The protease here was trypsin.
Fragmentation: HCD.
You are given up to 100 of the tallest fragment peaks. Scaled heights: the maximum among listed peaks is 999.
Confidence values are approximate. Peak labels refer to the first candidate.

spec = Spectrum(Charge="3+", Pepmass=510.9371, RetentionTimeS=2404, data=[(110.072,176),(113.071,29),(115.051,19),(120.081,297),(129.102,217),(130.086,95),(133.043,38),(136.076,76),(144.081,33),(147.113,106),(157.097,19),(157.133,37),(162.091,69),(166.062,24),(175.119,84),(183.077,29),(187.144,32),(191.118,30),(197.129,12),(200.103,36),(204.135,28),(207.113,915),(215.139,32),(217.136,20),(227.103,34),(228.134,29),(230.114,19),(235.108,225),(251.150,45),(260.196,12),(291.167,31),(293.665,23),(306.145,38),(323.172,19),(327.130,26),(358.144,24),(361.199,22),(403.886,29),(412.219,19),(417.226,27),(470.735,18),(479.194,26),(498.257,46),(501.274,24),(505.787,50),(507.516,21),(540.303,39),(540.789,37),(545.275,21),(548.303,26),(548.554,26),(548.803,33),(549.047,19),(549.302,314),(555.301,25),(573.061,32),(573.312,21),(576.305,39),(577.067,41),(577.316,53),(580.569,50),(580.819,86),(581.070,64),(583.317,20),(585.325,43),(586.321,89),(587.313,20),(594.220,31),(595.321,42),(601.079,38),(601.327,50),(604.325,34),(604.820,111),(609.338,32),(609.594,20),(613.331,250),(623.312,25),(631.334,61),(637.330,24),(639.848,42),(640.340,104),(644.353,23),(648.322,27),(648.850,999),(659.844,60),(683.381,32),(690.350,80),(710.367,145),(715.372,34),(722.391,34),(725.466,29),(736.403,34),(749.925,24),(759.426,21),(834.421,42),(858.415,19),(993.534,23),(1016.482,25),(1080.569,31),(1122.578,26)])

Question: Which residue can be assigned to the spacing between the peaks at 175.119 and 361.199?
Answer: A gap of 186.080 fits tryptophan (W), residue mass 186.079.

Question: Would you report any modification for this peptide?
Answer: None.

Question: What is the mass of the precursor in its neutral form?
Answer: Computed: 1529.789 Da. Method: (m/z − 1.00728) × 3.

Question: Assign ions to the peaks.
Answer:
- y(1) +R, 175.119
- y(2) +W, 361.199
- y(3) +H, 498.257
- y(8)++, 505.787
- y(9)++ +S, 549.302
- y(10)++ +Q, 613.331
- y(11)++ +A, 648.850
- y(12)++ +F, 722.391
- b(2) +SF, 235.108
- b(3) +A, 306.145
- y(4)-NH3, 637.330
- y(5)-NH3, 736.403
- y(8)-NH3, 993.534
- y(9)-NH3, 1080.569
- y(9)-NH3++, 540.789
- y(10)-H2O++, 604.325
- y(10)-NH3++, 604.820
- y(11)-H2O++, 639.848
- y(11)-NH3++, 640.340
- a(2), 207.113
- int(AQ), 200.103
- immonium H, 110.072
- immonium F, 120.081

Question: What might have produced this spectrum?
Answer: SFAQSSGLVRHWR
Certainty: high